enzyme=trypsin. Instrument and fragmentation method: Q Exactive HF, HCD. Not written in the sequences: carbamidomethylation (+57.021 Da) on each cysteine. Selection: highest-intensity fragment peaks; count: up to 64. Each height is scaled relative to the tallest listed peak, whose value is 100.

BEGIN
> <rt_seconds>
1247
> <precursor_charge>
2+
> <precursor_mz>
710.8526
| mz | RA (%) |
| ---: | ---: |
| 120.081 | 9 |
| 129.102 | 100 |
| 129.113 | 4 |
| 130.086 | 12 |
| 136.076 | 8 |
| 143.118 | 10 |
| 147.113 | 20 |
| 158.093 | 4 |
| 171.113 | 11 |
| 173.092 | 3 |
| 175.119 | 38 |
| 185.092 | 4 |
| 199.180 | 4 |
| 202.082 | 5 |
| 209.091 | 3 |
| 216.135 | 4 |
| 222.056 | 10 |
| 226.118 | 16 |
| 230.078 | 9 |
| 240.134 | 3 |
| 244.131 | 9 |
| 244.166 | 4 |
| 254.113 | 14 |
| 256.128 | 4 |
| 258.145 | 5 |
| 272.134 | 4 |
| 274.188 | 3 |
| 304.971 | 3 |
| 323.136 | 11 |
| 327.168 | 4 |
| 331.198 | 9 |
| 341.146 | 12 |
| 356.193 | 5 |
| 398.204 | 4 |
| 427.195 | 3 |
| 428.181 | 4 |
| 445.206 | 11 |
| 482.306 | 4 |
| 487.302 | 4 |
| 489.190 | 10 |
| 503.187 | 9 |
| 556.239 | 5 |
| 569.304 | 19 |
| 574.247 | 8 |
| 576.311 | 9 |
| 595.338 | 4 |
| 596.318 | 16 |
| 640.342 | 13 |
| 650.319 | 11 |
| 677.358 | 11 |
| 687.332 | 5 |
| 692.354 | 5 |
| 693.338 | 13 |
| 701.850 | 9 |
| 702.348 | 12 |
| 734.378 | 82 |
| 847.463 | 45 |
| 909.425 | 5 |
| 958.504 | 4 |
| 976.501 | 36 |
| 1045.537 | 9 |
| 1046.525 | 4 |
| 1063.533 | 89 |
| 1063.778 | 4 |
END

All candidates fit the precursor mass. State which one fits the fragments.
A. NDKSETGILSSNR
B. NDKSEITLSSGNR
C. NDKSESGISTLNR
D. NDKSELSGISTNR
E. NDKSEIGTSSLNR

Candidate E. The b and y ions that match come to 9 for A, 10 for B, 8 for C, 10 for D and 12 for E.

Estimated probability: 0.99
Fragment assignments:
| m/z | ion |
|---|---|
| 129.113 | Imm-R |
| 143.118 | internal IG-CO |
| 158.093 | y1-NH3 |
| 171.113 | internal IG |
| 175.119 | y1 |
| 202.082 | a2 |
| 216.135 | internal KS |
| 230.078 | b2 |
| 244.131 | internal DK |
| 272.134 | y2-NH3 |
| 341.146 | b3-NH3 |
| 427.195 | b4-H2O |
| 428.181 | b4-NH3 |
| 445.206 | b4 |
| 556.239 | b5-H2O |
| 574.247 | b5 |
| 576.311 | y5 |
| 596.318 | y11^2+ |
| 677.358 | y6 |
| 687.332 | b6 |
| 701.850 | prec-H2O^2+ |
| 702.348 | prec-NH3^2+ |
| 734.378 | y7 |
| 847.463 | y8 |
| 958.504 | y9-H2O |
| 976.501 | y9 |
| 1045.537 | y10-H2O |
| 1063.533 | y10 |